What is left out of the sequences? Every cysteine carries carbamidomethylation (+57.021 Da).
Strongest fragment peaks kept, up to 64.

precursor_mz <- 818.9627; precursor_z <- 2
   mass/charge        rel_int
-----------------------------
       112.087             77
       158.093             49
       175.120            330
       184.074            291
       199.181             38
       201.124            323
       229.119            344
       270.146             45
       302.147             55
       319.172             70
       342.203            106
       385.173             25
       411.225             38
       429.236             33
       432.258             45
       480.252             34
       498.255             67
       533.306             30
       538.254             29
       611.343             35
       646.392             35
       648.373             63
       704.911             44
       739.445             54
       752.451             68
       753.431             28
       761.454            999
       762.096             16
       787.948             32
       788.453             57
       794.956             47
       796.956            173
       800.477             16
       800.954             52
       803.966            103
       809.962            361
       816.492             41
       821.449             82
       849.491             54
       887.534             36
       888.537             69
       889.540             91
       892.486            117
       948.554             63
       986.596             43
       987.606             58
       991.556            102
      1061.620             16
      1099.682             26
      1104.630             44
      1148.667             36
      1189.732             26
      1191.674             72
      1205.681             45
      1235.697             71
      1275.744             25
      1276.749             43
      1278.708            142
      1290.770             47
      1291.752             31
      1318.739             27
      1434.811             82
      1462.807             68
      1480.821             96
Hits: no peptide assigned
Measured neutral mass: 1635.911 Da

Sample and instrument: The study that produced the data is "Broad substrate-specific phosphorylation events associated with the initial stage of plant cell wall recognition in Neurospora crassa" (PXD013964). Sample from Neurospora crassa. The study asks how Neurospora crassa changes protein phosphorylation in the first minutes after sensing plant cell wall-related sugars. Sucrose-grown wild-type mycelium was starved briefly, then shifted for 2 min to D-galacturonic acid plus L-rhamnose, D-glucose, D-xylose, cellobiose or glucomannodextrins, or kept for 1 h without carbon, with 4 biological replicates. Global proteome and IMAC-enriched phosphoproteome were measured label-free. Experimental condition: strain: FGSC 2489; genotype: wild type; medium: Vogel's salts, pre-grown on 2% sucrose; treatment: D-xylose; dose: 2 mM; time: 2 minute. The proteins were cleaved with trypsin. Acquisition instrument: Q Exactive.